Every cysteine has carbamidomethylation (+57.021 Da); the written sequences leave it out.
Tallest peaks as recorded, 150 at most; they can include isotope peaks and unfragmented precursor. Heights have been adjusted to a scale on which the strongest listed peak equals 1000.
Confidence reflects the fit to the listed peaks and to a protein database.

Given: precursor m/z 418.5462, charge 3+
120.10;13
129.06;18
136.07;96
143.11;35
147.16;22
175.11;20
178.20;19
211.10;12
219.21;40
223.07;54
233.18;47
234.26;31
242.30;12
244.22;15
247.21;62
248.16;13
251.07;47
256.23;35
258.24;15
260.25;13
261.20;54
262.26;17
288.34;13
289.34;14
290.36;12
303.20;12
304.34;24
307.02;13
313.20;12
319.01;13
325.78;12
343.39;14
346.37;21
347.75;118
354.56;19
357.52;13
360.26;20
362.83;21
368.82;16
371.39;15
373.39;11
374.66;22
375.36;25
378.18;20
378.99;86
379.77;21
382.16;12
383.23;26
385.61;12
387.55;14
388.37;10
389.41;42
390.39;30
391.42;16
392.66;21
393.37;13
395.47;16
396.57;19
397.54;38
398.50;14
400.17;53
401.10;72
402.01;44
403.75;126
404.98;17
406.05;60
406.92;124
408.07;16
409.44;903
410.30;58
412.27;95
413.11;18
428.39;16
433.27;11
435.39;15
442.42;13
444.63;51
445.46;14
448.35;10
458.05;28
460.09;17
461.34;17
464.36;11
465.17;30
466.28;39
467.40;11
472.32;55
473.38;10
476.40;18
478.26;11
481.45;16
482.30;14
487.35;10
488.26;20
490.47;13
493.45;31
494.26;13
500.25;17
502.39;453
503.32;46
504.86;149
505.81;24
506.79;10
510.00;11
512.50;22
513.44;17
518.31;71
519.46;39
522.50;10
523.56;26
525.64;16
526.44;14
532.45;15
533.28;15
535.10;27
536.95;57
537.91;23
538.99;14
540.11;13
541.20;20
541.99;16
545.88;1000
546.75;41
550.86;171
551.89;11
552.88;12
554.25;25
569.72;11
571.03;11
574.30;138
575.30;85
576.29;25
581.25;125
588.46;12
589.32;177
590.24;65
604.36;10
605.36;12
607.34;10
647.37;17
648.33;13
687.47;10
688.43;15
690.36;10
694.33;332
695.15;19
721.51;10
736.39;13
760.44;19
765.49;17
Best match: YSDKLEELEK
Match probability: 0.99
Not ruled out: none close
PTMs: none | Calculated mass: 1252.6187 Da | Mass error: -1.5 ppm | Cleavages seen: 4 of 9 | Measured neutral mass: 1252.617 Da
Ions assigned: Imm-Y at 136.07, y1 at 147.16, a2 at 223.07, b2 at 251.07, y8^2 at 502.39, y4 at 518.31, y9^2 at 545.88, b5-H2O at 589.32, b5-H2O isotope at 590.24

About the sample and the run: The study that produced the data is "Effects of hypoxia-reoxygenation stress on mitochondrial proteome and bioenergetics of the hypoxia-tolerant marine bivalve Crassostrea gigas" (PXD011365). The sample derives from Magallana gigas. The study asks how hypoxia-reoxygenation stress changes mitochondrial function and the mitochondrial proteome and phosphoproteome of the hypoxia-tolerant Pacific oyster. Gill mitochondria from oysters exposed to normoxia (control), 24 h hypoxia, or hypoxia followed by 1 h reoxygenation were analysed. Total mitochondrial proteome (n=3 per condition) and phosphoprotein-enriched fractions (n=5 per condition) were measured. Sample conditions: material: gill mitochondria; extract: phosphoprotein-enriched mitochondrial proteins. The proteins had been digested by trypsin. Fragment m/z values are accurate only to about 0.5.